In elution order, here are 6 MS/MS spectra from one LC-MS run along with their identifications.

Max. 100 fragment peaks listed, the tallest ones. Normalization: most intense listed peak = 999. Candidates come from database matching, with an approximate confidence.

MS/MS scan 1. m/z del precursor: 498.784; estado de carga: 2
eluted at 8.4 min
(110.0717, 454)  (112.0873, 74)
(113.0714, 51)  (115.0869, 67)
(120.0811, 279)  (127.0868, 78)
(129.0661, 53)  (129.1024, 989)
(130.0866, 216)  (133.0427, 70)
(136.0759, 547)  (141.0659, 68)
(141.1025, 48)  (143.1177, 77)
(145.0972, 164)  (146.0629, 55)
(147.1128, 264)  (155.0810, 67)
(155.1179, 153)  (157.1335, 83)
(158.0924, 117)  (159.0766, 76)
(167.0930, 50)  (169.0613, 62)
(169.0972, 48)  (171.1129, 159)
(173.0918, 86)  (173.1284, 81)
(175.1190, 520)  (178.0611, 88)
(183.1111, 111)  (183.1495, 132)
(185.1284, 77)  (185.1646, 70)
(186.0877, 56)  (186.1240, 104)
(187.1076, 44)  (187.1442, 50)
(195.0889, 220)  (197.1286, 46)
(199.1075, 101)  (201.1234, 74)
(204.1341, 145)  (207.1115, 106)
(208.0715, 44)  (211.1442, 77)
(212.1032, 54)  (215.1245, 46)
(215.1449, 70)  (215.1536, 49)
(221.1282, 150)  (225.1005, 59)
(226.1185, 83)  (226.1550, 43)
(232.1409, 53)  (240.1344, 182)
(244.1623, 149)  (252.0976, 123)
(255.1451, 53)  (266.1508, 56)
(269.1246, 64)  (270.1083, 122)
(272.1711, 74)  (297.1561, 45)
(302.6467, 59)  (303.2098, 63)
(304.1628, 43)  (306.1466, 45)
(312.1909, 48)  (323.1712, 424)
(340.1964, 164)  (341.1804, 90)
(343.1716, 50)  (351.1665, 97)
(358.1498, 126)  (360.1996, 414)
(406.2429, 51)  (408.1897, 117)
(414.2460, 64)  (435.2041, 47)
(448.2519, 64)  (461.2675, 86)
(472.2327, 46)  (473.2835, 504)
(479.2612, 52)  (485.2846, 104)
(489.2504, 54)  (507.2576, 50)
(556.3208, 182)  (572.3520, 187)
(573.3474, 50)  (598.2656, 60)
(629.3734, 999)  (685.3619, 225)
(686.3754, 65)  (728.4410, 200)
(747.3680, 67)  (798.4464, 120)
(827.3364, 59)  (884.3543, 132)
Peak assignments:
175.1190: y1 +R
272.1711: y2 +P
414.2460: y4 +AA
485.2846: y5 +A
556.3208: y6 +A
685.3619: y7 +E
798.4464: y8 +L
448.2519: y9^2+ +P
199.1075: b2 +TP
312.1909: b3 +L
158.0924: y1-NH3
255.1451: y2-NH3
171.1129: a2
112.0873: imm R-NH3
Assignment: TPLEAAAAPR (confidence 90%)
Likely also present: LGNDYMER (2+, m/z 499.23): y2 304.1628, y3 435.2041, y4 598.2656, y6 827.3364, y7 884.3543

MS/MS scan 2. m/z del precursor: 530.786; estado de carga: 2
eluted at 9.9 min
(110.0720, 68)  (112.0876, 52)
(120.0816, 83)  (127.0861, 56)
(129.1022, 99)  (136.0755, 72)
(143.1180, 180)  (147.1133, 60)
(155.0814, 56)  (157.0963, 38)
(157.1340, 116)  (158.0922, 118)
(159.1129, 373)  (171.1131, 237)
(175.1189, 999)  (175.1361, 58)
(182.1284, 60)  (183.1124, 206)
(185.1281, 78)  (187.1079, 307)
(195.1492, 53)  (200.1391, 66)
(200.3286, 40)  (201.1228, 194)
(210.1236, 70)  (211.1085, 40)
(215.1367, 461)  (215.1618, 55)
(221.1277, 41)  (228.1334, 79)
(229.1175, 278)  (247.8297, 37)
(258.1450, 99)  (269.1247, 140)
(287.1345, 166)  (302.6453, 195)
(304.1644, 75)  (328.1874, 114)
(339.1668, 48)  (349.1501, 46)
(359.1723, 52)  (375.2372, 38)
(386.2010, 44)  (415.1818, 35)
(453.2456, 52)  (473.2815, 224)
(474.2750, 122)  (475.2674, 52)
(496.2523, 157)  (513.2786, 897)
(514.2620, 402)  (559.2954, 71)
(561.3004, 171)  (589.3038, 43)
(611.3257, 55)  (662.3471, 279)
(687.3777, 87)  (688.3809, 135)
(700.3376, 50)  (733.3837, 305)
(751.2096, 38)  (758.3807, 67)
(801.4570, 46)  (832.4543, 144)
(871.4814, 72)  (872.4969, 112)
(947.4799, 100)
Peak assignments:
175.1189: y1 +R
375.2372: y3 +TV
561.3004: y5 +GE
662.3471: y6 +T
733.3837: y7 +A
832.4543: y8 +V
947.4799: y9 +D
229.1175: b2 +LD
328.1874: b3 +V
158.0922: y1-NH3
211.1085: b2-H2O
201.1228: a2
112.0876: imm R-NH3
Assignment: LDVATGETVR (confidence 99%)

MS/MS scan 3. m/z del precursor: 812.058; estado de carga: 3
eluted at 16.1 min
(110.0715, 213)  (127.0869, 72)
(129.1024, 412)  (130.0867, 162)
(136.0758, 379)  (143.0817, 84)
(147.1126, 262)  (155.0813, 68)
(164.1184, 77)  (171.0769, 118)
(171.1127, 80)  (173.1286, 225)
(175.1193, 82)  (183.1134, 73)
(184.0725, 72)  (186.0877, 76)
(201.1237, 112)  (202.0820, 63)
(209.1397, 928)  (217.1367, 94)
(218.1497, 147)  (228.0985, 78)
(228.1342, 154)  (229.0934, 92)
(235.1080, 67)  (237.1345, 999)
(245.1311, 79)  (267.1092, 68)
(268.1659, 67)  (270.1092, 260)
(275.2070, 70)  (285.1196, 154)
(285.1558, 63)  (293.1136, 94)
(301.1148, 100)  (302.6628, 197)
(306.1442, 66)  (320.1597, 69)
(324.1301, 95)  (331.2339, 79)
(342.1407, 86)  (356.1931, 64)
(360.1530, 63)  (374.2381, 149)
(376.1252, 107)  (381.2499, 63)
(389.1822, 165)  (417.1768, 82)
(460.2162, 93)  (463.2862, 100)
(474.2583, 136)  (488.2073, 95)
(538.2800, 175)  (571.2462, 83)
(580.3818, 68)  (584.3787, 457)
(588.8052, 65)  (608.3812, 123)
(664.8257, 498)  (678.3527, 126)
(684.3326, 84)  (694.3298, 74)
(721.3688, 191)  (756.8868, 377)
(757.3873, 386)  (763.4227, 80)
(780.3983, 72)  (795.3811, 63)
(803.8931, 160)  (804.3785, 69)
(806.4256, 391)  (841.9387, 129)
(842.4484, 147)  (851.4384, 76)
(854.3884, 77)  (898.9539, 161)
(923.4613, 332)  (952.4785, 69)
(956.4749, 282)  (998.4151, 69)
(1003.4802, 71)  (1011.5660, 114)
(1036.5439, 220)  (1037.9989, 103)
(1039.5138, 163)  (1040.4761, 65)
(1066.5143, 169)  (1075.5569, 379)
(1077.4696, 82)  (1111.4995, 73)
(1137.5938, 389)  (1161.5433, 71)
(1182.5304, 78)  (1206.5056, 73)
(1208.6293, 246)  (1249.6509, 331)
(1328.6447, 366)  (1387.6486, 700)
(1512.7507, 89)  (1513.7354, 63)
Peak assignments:
147.1126: y1 +K
218.1497: y2 +A
331.2339: y3 +L
1328.6447: y13
664.8257: y13^2+
721.3688: y14^2+ +L
756.8868: y15^2+ +A
806.4256: y16^2+ +V
841.9387: y17^2+ +A
898.9539: y18^2+ +N
956.4749: y19^2+ +D
1037.9989: y20^2+ +Y
1066.5143: y21^2+ +G
202.0820: b3 +GGS
360.1530: b5 +TG
129.1024: y1-H2O
130.0867: y1-NH3
201.1237: y2-NH3
184.0725: b3-H2O
285.1196: b4-H2O
342.1407: b5-H2O
186.0877: AGG internal
285.1558: NAV internal
301.1148: DNA internal
356.1931: NAVA internal
381.2499: VALP internal
136.0758: imm Y
757.3873: y15^2+ isotope
Assignment: GGSTGYDNAVALPAGGRGDEEELAK (confidence 99%)
Likely also present: GPDFATIC[Carbamidomethyl]NSVTSKK (2+, m/z 812.90): b2 155.0813, b3 270.1092, y2 275.2070, b4 417.1768, y4 463.2862, y8 923.4613, y9 1036.5439, y10 1137.5938, y11 1208.6293

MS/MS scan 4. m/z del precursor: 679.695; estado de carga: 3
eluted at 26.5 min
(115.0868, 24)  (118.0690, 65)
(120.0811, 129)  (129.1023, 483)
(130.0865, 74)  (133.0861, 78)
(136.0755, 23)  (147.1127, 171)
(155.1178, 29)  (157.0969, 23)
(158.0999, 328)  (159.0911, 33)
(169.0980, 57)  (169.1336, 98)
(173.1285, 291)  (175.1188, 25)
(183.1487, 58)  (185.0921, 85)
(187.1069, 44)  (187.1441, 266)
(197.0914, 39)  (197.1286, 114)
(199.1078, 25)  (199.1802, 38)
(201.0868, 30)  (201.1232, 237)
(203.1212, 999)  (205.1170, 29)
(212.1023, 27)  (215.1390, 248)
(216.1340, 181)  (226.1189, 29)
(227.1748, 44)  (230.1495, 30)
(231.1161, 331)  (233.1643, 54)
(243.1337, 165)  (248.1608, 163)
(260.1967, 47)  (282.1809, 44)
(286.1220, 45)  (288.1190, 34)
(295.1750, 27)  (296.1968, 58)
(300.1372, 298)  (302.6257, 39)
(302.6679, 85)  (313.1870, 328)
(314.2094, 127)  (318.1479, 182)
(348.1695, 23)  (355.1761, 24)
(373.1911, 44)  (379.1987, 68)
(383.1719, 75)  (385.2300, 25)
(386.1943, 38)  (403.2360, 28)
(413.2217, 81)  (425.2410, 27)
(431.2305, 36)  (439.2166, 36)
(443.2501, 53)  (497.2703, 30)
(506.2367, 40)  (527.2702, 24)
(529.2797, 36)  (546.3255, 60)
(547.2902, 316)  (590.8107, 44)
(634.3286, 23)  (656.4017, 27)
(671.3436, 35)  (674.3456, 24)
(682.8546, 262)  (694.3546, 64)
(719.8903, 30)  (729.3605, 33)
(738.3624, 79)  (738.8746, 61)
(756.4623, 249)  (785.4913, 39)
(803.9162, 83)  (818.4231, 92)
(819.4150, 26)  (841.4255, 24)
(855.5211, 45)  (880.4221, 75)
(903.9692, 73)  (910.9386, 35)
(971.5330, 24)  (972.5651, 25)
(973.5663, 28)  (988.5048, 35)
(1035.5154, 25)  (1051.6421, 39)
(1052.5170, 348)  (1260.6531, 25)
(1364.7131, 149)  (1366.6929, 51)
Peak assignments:
147.1127: y1 +K
248.1608: y2 +T
379.1987: y3 +M
547.2902: y5 +PA
694.3546: y6 +F
841.4255: y7 +F
1052.5170: y9 +PN
590.8107: y10^2+ +K
634.3286: y11^2+ +S
1364.7131: y12 +P
682.8546: y12^2+
803.9162: y14^2+ +LE
903.9692: y16^2+ +SI
231.1161: b2 +MV
318.1479: b3 +S
431.2305: b4 +I
129.1023: y1-H2O
130.0865: y1-NH3
230.1495: y2-H2O
529.2797: y5-H2O
674.3456: y12-NH3^2+
738.3624: y13-H2O^2+
300.1372: b3-H2O
413.2217: b4-H2O
203.1212: a2
403.2360: a4
157.0969: PS-CO internal
169.0980: PA internal
173.1285: SI-CO internal
185.0921: PS internal
187.1069: VS internal
199.1802: IL-CO internal
201.1232: SI internal
212.1023: PN internal
215.1390: LE-CO internal
216.1340: SK internal
227.1748: IL internal
243.1337: LE internal
295.1750: PSK-H2O internal
296.1968: SIL-H2O internal
313.1870: PSK internal
314.2094: SIL internal
443.2501: SILE internal
506.2367: PNFF internal
120.0811: imm F
Assignment: MVSILEPSKPNFFPAMTK (confidence 99%)

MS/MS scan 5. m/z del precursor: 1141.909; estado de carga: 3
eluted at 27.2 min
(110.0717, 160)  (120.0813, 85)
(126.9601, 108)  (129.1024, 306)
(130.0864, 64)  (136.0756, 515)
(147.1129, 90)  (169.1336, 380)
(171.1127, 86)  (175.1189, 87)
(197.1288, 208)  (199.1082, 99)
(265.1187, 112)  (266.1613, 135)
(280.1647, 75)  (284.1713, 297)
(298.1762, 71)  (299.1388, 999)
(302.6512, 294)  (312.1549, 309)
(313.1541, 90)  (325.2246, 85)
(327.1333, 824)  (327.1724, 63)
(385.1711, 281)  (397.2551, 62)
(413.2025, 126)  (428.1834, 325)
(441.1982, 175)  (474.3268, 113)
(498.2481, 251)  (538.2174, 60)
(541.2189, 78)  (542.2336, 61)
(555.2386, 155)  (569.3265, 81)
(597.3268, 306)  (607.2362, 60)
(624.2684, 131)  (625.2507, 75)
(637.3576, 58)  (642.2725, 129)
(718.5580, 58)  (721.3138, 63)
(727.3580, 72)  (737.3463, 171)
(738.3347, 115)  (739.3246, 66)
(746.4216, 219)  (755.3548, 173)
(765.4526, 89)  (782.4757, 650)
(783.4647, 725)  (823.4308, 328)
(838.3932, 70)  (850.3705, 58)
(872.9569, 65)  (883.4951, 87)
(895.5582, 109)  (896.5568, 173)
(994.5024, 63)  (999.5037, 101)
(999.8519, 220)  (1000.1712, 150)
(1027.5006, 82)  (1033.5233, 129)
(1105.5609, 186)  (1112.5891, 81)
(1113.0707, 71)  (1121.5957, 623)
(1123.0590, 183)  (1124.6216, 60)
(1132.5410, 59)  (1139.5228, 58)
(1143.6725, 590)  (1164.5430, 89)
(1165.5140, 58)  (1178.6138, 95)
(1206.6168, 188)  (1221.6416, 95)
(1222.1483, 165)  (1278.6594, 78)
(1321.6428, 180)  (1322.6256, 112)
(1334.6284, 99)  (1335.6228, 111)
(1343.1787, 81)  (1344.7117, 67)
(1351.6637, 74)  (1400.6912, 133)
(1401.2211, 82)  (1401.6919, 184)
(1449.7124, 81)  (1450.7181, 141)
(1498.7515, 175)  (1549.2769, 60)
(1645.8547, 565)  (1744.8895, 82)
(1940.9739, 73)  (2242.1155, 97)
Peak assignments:
147.1129: y1 +K
284.1713: y2 +H
397.2551: y3 +L
746.4216: y6 +FTT
1105.5609: y9 +PFD
1206.6168: y10 +T
1321.6428: y11 +D
1449.7124: y12 +K
1645.8547: y14 +PV
823.4308: y14^2+
872.9569: y15^2+ +V
1121.5957: y20^2+
1221.6416: y22^2+ +SI
1278.6594: y23^2+ +N
1343.1787: y24^2+ +E
1400.6912: y25^2+ +D
1498.7515: y27^2+ +PV
1549.2769: y28^2+ +T
327.1333: b2 +YY
428.1834: b3 +T
739.3246: b6 +PVD
129.1024: y1-H2O
130.0864: y1-NH3
266.1613: y2-H2O
1112.5891: y20-H2O^2+
1113.0707: y20-NH3^2+
721.3138: b6-H2O
850.3705: b7-H2O
1164.5430: b10-H2O
1165.5140: b10-NH3
299.1388: a2
169.1336: PV-CO internal
171.1127: TP-CO internal
197.1288: PV internal
199.1082: TP internal
265.1187: YT internal
280.1647: TPV-H2O internal
298.1762: TPV internal
312.1549: PVD internal
325.2246: PVK internal
385.1711: PTGE internal
413.2025: TPVD internal
441.1982: PVDE internal
555.2386: PVDEN internal
597.3268: PTGEIV internal
642.2725: PVDENS internal
110.0717: imm H
120.0813: imm F
136.0756: imm Y
1222.1483: y22^2+ isotope
1450.7181: y12 isotope
Assignment: YYTPVDENSIPTGEIVPVKDTPFDFTTLHK (confidence 99%)

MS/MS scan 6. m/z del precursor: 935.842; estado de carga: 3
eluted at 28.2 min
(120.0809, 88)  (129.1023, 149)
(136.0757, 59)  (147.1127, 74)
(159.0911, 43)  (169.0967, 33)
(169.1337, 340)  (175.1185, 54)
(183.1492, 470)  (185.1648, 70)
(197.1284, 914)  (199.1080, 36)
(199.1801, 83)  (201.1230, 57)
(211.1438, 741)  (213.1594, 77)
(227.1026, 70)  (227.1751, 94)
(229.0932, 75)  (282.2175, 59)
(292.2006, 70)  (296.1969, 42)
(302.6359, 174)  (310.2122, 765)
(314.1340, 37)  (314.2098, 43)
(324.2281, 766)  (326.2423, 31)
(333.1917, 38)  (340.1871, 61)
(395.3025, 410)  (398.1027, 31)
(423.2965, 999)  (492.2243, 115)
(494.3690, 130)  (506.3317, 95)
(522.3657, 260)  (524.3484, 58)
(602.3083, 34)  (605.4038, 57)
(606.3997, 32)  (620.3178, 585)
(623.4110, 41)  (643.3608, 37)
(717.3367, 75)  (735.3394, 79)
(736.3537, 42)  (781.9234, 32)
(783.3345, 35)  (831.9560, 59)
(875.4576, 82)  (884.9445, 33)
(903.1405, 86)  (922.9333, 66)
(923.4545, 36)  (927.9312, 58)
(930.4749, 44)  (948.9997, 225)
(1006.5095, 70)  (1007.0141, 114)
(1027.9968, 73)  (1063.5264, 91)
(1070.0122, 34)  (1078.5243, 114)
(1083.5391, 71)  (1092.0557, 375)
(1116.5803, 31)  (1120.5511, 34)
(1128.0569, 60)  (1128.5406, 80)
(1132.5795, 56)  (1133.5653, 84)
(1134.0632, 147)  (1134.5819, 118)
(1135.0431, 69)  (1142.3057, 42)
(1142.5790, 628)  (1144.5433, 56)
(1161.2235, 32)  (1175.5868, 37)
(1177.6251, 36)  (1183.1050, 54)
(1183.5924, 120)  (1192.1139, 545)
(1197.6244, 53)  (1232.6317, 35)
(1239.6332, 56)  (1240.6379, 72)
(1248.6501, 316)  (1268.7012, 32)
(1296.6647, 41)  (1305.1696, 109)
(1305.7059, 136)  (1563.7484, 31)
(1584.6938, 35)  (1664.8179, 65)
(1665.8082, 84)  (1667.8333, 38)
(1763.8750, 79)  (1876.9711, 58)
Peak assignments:
147.1127: y1 +K
620.3178: y5
735.3394: y6 +D
643.3608: y11^2+
831.9560: y14^2+ +TLY
875.4576: y15^2+ +S
948.9997: y16^2+ +F
1006.5095: y17^2+ +D
1063.5264: y18^2+ +N
1092.0557: y19^2+ +G
1142.5790: y20^2+ +T
1192.1139: y21^2+ +V
1248.6501: y22^2+ +I
1305.1696: y23^2+ +I
197.1284: b2 +VP
310.2122: b3 +I
423.2965: b4 +I
522.3657: b5 +V
623.4110: b6 +T
129.1023: y1-H2O
602.3083: y5-H2O
717.3367: y6-H2O
1197.6244: y10-NH3
1268.7012: y11-NH3
1083.5391: y19-NH3^2+
1133.5653: y20-H2O^2+
1134.0632: y20-NH3^2+
1183.1050: y21-H2O^2+
1183.5924: y21-NH3^2+
1239.6332: y22-H2O^2+
1296.6647: y23-NH3^2+
292.2006: b3-H2O
605.4038: b6-H2O
169.1337: a2
282.2175: a3
395.3025: a4
494.3690: a5
169.0967: AP internal
183.1492: PI-CO internal
185.1648: IV-CO internal
199.1801: II-CO internal
201.1230: VT internal
211.1438: PI internal
213.1594: IV internal
227.1751: II internal
296.1969: IVT-H2O internal
314.2098: IVT internal
324.2281: PII internal
326.2423: IIV internal
120.0809: imm F
136.0757: imm Y
1007.0141: y17^2+ isotope
Assignment: VPIIVTGNDFSTLYAPLIRDGRMEK (confidence 99%)

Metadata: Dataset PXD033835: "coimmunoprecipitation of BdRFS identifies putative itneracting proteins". The sample is from Brachypodium distachyon. Digestion protease: trypsin. Run on Q Exactive HF, fragmented with HCD.